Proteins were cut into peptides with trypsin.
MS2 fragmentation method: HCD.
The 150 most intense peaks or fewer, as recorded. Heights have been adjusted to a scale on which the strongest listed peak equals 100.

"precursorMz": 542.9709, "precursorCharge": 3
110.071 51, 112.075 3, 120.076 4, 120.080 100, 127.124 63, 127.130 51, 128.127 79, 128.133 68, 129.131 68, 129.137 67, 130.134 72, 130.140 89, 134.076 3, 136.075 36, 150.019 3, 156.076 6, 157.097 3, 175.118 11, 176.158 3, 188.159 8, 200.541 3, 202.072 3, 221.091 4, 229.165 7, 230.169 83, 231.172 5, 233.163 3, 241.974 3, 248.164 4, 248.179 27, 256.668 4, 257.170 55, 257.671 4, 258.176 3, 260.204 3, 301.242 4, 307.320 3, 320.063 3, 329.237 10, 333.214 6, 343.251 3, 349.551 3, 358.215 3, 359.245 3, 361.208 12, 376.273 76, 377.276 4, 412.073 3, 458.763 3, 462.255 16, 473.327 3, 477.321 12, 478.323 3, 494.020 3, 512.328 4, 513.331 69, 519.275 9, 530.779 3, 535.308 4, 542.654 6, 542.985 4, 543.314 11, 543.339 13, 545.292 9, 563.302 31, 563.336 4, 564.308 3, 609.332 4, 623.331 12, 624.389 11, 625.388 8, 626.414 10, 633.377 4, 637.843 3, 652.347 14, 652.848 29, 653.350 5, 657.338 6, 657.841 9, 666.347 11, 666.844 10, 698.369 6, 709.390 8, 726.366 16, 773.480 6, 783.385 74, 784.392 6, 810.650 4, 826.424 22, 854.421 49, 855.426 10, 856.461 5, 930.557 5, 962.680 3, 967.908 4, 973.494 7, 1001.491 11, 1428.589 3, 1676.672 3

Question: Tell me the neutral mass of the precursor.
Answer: Result 1625.891 Da; calc: (m/z − 1.00728) × 3.

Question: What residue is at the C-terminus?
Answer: Lysine (K)

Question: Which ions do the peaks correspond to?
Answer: Imm-H 110.071 | Imm-F 120.080 | tag reporter 127.124 | tag reporter 127.130 | tag reporter 128.127 | tag reporter 128.133 | tag reporter 129.131 | tag reporter 129.137 | tag reporter 130.134 | tag reporter 130.140 | Imm-Y 136.075 | int(YG) 221.091 | cleaved tag 230.169 | cleaved tag 13C 231.172 | y2(2+) 257.170 | y2(2+) 13C 257.671 | a1 333.214 | y1-NH3 359.245 | b1 361.208 | y1 376.273 | y1 13C 377.276 | b2 462.255 | y2 513.331 | a3 535.308 | b3-H2O 545.292 | b3 563.302 | b3 13C 564.308 | y3 626.414 | a4 698.369 | b4 726.366 | y4 773.480 | b5 783.385 | b5 13C 784.392 | a6 826.424 | b6 854.421 | b6 13C 855.426 | a7 973.494 | b7 1001.491

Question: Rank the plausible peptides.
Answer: (tmt)-MTTYGAFLHK(tmt)
ID confidence: firm

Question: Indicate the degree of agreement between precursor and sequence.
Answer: The mass error is -5.9 ppm, as the calculated m/z is 542.9741.

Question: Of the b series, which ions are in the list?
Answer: b1, b2, b3, b4, b5, b6 and b7.

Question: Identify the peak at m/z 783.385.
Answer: Peak at m/z 783.385, assigned b5: the first 5 residues (MTTYG), charge 1+.

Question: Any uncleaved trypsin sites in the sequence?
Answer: None were missed.